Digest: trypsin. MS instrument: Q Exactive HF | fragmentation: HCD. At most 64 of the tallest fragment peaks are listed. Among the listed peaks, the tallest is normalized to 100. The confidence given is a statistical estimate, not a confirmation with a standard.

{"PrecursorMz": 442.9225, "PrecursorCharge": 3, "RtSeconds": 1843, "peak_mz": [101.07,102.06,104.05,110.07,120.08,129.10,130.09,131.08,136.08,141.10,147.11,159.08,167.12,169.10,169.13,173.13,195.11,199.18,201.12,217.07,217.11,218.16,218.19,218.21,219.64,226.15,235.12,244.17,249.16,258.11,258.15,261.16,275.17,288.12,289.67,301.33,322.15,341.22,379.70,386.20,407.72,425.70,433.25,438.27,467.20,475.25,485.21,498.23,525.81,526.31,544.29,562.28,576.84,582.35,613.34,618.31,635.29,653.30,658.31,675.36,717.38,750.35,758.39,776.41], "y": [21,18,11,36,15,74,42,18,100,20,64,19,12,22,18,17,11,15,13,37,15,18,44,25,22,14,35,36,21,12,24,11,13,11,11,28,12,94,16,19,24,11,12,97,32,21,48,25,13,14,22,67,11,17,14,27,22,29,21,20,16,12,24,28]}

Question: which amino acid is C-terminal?
It is lysine (K).

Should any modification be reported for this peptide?
No, none.

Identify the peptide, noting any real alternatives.
YLRQQSLPPPK
Estimated confidence: 0.99
Next best: nothing close

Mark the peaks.
136.08 (Y immonium); 438.27 (y4); 341.22 (y3); 129.10 (y1-H2O); 147.11 (y1); 130.09 (y1-NH3); 244.17 (y2); 776.41 (b6); 758.39 (b6-H2O); 544.29 (b4-NH3); 219.64 (y4++); 101.07 (Q immonium); 249.16 (a2); 582.35 (y10++); 379.70 (b6-H2O++); 226.15 (y2-H2O); 526.31 (LRQQ internal); 525.81 (y9++); 433.25 (b3)
Likely interfering peptide: PHSYPALSAEQK (3+), giving 235.12 (b2); 275.17 (y2); 322.15 (b3); 475.25 (y4); 485.21 (b4); 562.28 (y5); 653.30 (b6)